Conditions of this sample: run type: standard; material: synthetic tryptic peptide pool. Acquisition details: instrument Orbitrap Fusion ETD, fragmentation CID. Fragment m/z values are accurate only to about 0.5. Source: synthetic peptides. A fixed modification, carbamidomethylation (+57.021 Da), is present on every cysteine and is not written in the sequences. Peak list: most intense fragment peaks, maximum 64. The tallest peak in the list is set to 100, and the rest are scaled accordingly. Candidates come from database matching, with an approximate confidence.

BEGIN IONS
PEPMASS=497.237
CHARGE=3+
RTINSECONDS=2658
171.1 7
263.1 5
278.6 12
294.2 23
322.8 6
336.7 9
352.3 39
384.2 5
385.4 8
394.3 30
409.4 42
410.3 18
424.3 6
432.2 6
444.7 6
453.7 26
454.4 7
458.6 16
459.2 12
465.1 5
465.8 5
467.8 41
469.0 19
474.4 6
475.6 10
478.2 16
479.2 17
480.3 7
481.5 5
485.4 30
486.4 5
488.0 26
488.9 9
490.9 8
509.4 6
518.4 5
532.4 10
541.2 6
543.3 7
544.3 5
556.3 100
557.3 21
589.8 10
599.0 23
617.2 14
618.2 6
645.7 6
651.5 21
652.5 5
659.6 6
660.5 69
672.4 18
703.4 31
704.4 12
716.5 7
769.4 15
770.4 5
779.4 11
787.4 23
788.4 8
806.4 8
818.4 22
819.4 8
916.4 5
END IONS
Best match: GLKDEEDFFDFK, probability 99%
PTMs: none | Molecular formula: C69H96N14O23 | Monoisotopic mass: 1488.6773 Da | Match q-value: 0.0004 | Measured neutral mass: 1488.689 Da | Termini: one end was not made by the enzyme
Fragment matches: 171.1 [b2], 294.2 [y2], 336.7 [b6++], 352.3 [y5++], 385.4 [b7-H2O++], 394.3 [b7++], 409.4 [y3], 467.8 [b8++], 474.4 [y7++], 532.4 [b9-H2O++], 541.2 [b9++], 543.3 [b5], 556.3 [y4], 557.3 [y4 M+1], 589.8 [b10-H2O++], 599.0 [b10++], 651.5 [y10-H2O++], 660.5 [y10++], 672.4 [b6 or b11++], 703.4 [y5], 704.4 [y5 M+1], 769.4 [b7-H2O], 770.4 [b7-H2O M+1], 787.4 [b7], 788.4 [b7 M+1], 818.4 [y6], 819.4 [y6 M+1], 916.4 [b8-H2O]